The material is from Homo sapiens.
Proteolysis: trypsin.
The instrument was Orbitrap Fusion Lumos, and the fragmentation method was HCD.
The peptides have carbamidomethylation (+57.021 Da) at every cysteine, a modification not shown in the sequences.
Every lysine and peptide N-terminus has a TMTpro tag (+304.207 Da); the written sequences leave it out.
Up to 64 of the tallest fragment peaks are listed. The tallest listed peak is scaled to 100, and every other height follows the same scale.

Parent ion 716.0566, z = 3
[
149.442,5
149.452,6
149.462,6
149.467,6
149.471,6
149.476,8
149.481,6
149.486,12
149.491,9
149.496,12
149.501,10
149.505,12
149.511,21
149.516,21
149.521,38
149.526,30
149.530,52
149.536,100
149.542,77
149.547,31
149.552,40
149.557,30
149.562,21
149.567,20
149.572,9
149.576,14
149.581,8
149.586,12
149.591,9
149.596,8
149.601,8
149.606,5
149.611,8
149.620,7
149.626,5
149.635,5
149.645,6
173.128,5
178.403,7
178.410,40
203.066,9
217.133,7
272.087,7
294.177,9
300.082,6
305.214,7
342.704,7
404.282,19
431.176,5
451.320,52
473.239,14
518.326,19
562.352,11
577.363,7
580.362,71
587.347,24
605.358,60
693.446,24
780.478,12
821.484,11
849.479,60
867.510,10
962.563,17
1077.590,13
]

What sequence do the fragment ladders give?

The precursor sits at m/z 716.0566 with charge 3+, so the neutral mass is 2145.148 Da.

From the C-terminus, the y series, with water plus one proton (19.018) as its origin:
y1 451.320: +432.302 = K(+304.21)
y2 580.362: +129.042 = E
y3 693.446: +113.084 = L/I
y4 780.478: +87.032 = S
y5 867.510: +87.032 = S
The gap from the last y ion to the whole peptide (MH+) is 1278.65, which corresponds to a gap (residues unknown)

b ions, from the N-terminus, starting at a proton (1.007):
b1 404.282: +403.275 = V with the terminal +304.21
b2 518.326: +114.044 = N
b3 605.358: +87.032 = S
b5 849.479: +244.121 = a gap that may be F + P, or L/I + M (this step gives no order)
b6 962.563: +113.084 = L/I
b7 1077.590: +115.027 = D

From b 1077.590, y 867.510 and the neutral mass: 202.06 = a gap that may be A + M, or D + S (this step gives no order)

Reading, N- to C-terminus: VNS[244.121 Da]LD[202.06 Da]SSLEK (unresolved stretches are given as masses). L = Leu or Ile.

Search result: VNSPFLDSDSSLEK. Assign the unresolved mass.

- PF: calculated 244.121, observed 244.121
- SD: calculated 202.059, observed 202.06
Its calculated mass is 2145.145 Da, and the precursor gives 2145.148.

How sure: firm
Marked peaks: y_1 +K at 451.320; y_2 +E at 580.362; y_3 +L at 693.446; y_4 +S at 780.478; y_5 +S at 867.510; b_1 +V at 404.282; b_2 +N at 518.326; b_3 +S at 605.358; b_5 +PF at 849.479; b_6 +L at 962.563; b_7 +D at 1077.590; y_2-H2O at 562.352; b_3-H2O at 587.347; a_3 at 577.363; a_5 at 821.484; LDSD internal at 431.176; PFLD internal at 473.239; cleaved tag at 305.214